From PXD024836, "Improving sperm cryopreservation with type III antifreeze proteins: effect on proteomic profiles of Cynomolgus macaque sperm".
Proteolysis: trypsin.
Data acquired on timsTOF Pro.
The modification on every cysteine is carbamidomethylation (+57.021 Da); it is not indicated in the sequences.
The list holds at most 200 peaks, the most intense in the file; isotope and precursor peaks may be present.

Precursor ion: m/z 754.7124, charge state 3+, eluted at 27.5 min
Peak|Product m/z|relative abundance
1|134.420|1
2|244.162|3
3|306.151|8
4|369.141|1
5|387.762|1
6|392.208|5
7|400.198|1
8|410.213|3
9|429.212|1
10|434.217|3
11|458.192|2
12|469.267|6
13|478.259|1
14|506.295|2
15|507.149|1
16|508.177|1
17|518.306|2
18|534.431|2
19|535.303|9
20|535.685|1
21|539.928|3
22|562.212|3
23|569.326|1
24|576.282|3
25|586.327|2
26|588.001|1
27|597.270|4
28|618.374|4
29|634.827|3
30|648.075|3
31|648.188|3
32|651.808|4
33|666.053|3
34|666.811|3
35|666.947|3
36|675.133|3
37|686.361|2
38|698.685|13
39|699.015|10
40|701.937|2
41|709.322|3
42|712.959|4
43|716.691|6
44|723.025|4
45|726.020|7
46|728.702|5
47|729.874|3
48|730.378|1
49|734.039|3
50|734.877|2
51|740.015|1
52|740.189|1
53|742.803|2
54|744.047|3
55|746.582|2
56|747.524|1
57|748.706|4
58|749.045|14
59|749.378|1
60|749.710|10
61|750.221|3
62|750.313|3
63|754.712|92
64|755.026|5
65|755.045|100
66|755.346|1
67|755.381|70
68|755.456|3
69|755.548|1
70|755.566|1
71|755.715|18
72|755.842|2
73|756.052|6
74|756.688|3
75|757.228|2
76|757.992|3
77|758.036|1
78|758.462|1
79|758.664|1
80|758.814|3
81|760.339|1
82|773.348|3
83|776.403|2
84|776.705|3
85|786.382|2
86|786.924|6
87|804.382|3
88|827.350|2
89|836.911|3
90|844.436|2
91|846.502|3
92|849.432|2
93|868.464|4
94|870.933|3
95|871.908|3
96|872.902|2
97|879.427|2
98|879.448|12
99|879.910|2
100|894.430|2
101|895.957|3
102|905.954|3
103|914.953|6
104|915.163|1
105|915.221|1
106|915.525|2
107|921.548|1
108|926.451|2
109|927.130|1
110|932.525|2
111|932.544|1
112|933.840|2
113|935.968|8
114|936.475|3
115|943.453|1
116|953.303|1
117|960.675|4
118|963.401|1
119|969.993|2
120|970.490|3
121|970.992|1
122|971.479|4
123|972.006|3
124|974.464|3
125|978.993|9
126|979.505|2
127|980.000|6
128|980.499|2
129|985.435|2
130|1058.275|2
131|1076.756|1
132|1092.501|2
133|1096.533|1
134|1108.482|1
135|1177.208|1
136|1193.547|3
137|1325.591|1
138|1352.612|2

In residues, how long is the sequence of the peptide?
It contains 22 residues.

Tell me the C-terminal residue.
K (lysine).

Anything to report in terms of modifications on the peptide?
Modifications to report: none.

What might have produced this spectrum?
PAHQAADLSSNTHSQVLLTGSK
Estimated confidence: 0.99

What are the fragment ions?
306.151 b3, 392.208 y4, 434.217 b4, 535.303 y10^2, 576.282 b6, 597.270 b12^2, 618.374 y6, 686.361 y13^2, 698.685 y20^3, 699.015 y20^3 isotope, 709.322 b14^2, 729.874 y14^2, 730.378 y14^2 isotope, 748.706 precursor-H2O^3, 749.045 precursor-NH3^3, 749.378 precursor-NH3^3 isotope, 754.712 precursor^3, 755.045 precursor^3 isotope, 755.381 precursor^3 2nd isotope, 773.348 b15^2, 776.403 a8, 786.382 b8-H2O, 804.382 b8, 870.933 y17-NH3^2, 879.427 b17^2, 879.448 y17^2, 905.954 y18-H2O^2, 914.953 y18^2, 932.544 y9, 935.968 b18^2, 936.475 b18^2 isotope, 969.993 y19-H2O^2, 970.490 y19-NH3^2, 970.992 y19-NH3^2 isotope, 978.993 y19^2, 1092.501 b11, 1193.547 b12